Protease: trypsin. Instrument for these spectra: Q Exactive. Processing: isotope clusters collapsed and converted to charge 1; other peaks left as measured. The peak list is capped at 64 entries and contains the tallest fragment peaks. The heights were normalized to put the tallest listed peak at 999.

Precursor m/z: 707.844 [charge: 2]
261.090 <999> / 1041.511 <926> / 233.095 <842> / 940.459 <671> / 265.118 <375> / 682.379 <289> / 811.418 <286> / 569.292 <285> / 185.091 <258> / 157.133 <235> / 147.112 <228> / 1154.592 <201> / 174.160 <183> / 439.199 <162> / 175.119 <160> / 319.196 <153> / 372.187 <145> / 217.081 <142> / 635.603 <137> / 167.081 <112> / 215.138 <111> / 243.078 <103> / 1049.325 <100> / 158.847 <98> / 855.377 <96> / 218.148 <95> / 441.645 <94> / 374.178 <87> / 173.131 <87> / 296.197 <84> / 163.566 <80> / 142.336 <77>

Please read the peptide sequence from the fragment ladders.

The 2+ precursor at m/z 707.844 corresponds to a neutral mass of 1413.673 Da.

Reading from the C-terminal end, the y series starts at water plus a proton (19.018):
y1 147.112: +128.094 = K
y2 218.148: +71.036 = A
y3 319.196: +101.048 = T
y5 569.292: +250.096 = possibly S + Y
y6 682.379: +113.087 = L/I
y7 811.418: +129.039 = E
y8 940.459: +129.041 = E
y9 1041.511: +101.052 = T
y10 1154.592: +113.081 = L/I
From the final y ion to the whole peptide (MH+): 260.09 = possibly E + M

Starting from a proton (1.007), the b series reads from the N-terminus:
b2 261.090: +260.083 = possibly E + M
b3 374.178: +113.088 = L/I

These singly charged ions give only part of the sequence: [gap 260.083]LTEEL[gap 250.096]TAK. I and L are not distinguished.

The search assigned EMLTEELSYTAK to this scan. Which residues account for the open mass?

Gap 260.083 -> EM (260.083)
Gap 250.096 -> SY (250.095)
Its calculated mass is 1413.670 Da, and the precursor gives 1413.673.

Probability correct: 99%
Labelled peaks: y1 147.112; y2 218.148; y3 319.196; y5 569.292; y6 682.379; y7 811.418; y8 940.459; y9 1041.511; y10 1154.592; b2 261.090; b3 374.178; b2-18 243.078; a2 233.095; int. LT 215.138; int. YT 265.118